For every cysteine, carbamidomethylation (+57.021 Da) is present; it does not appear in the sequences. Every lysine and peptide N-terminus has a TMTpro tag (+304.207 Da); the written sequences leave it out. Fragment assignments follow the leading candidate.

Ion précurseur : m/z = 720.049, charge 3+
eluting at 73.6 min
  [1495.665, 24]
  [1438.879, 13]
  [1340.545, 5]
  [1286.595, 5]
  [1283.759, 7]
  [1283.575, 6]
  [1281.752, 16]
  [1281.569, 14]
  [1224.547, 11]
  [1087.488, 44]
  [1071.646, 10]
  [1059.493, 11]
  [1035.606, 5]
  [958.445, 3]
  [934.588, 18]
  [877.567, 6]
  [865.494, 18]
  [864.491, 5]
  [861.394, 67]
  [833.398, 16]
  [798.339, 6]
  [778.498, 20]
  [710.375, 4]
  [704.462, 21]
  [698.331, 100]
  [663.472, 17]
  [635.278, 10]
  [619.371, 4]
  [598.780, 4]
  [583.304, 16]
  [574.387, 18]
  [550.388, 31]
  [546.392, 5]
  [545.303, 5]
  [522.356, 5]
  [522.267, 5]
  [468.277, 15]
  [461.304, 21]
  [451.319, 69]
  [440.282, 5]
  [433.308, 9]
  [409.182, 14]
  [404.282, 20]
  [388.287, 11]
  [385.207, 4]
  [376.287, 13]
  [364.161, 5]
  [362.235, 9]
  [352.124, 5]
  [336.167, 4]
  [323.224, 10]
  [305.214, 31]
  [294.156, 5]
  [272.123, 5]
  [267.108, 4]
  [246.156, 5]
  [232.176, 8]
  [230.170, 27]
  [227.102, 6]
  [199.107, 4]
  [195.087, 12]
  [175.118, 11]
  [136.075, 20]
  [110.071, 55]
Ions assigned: 451.319 -> y1 +K, 550.388 -> y2 +V, 663.472 -> y3 +I, 778.498 -> y4 +D, 877.567 -> y5 +V, 934.588 -> y6 +G, 1071.646 -> y7 +H, 468.277 -> b1 +Y, 583.304 -> b2 +D, 698.331 -> b3 +D, 861.394 -> b4 +Y, 958.445 -> b5 +P, 1087.488 -> b6 +E, 1224.547 -> b7 +H, 1281.569 -> b8 +G, 1495.665 -> b10 +VD, 433.308 -> y1-H2O, 440.282 -> a1, 833.398 -> a4, 1059.493 -> a6, 195.087 -> internal HG, 199.107 -> internal PE-CO, 227.102 -> internal PE, 267.108 -> internal EH, 272.123 -> internal GVD, 294.156 -> internal HGV, 364.161 -> internal PEH, 385.207 -> internal GVDI, 409.182 -> internal HGVD, 635.278 -> internal PEHGVD, 110.071 -> immonium H, 136.075 -> immonium Y, 305.214 -> tag ion
Plausible peptides: {"YDDYPEHGVDIVK": "confident"}
Mods: only the fixed ones; Matched intensity: 69%; Backbone bonds with an ion: 12 of 12; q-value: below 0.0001; Protein: E3 ubiquitin-protein ligase UHRF1 (Uhrf1, Q8VDF2); Order not shown by the fragments: none

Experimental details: This sample is of Mus musculus origin. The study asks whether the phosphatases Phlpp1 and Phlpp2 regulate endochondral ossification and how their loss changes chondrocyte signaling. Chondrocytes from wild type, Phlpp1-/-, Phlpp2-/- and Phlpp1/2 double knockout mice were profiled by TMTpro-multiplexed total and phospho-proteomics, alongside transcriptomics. The sample: material: chondrocytes; extract: total protein (unenriched); fraction: 05. The peptides result from digestion with trypsin. Data acquired on Orbitrap Fusion Lumos.